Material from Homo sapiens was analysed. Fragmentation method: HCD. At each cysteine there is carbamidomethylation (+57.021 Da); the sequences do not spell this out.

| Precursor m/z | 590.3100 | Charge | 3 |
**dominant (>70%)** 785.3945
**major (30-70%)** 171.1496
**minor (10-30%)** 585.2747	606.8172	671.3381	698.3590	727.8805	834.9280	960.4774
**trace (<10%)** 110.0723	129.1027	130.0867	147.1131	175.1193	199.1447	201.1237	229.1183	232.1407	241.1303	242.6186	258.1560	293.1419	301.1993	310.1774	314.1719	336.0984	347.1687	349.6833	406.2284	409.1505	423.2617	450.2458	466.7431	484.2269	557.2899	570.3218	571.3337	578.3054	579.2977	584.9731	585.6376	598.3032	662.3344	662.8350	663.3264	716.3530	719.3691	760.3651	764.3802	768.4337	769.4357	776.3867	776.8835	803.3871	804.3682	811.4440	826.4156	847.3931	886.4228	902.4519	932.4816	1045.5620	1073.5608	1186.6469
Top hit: (+43.01)-RDIKSDSILLTHDGR
Match confidence: highly likely
Also possible: none found
Formula: C73H125N25O26; Monoisotopic mass: 1767.9228 Da; Explained intensity: 13%; Bond coverage: 7 of 14; From protein: Serine/threonine-protein kinase PAK 4 (PAK4, O96013); Position in protein: 439-453; Residues the ladder does not order: R1-I8
Fragment ions: 110.0723 (imm H) | 175.1193 (y1) | 232.1407 (y2) | 242.6186 (y4(2+)) | 293.1419 (y5(2+)) | 347.1687 (y3) | 349.6833 (y6(2+)) | 406.2284 (y7(2+)) | 484.2269 (y4) | 585.2747 (y5) | 598.3032 (y11-H2O(2+)) | 698.3590 (y6) | 811.4440 (y7)